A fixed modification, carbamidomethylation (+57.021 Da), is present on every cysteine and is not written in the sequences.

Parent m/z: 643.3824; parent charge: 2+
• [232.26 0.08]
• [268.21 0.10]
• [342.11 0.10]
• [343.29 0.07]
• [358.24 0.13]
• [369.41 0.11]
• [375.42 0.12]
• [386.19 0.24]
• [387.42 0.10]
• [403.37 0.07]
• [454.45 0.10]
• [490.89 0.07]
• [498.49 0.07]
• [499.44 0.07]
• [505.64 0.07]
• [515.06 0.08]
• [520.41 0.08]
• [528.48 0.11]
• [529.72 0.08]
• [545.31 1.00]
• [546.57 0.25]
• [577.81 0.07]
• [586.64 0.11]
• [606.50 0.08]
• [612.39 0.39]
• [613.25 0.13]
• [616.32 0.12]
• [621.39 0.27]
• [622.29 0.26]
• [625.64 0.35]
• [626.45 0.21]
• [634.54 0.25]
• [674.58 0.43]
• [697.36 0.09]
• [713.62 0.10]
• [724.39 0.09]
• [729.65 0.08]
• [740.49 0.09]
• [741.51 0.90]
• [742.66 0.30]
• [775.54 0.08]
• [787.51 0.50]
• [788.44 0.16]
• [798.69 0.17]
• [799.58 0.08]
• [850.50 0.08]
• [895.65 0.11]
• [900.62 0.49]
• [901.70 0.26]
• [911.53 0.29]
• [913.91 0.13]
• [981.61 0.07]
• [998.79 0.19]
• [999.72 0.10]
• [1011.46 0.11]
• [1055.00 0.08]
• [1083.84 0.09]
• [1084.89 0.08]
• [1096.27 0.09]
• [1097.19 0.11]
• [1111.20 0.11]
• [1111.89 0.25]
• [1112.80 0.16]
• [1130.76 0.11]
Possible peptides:
* TAGRLLEGLSLR, 0.99
Modifications: none; Formula: C55H100N18O17; Theoretical neutral mass: 1284.7514 Da; Error: -0.9 ppm; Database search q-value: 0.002; Organism: Mus musculus; Order not shown by the fragments: T1-R4
Assignments:
- 375.42: y3
- 545.31: y5
- 674.58: y6
- 787.51: y7
- 900.62: y8
- 386.19: b4
- 612.39: b6
- 741.51: b7
- 798.69: b8
- 911.53: b9
- 998.79: b10
- 1111.89: b11
- 528.48: y5-NH3
- 369.41: b4-NH3
- 724.39: b7-NH3
- 981.61: b10-NH3
- 358.24: a4 or y3-NH3
- 634.54: precursor-H2O++
- 613.25: b6 isotope
- 742.66: b7 isotope
- 788.44: y7 isotope
- 799.58: b8 isotope
- 901.70: y8 isotope
- 999.72: b10 isotope
- 1112.80: b11 isotope

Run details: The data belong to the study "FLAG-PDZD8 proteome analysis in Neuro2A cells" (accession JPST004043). The biological material was derived from Mus musculus. Recorded for this sample: strain: Neuro2A; material: anti-FLAG immunoprecipitate from whole cell extract; extract: anti-FLAG affinity purification, SDS-PAGE. Digested with trypsin. The spectra were recorded on LTQ Orbitrap. Fragment tolerance: 0.5 m/z.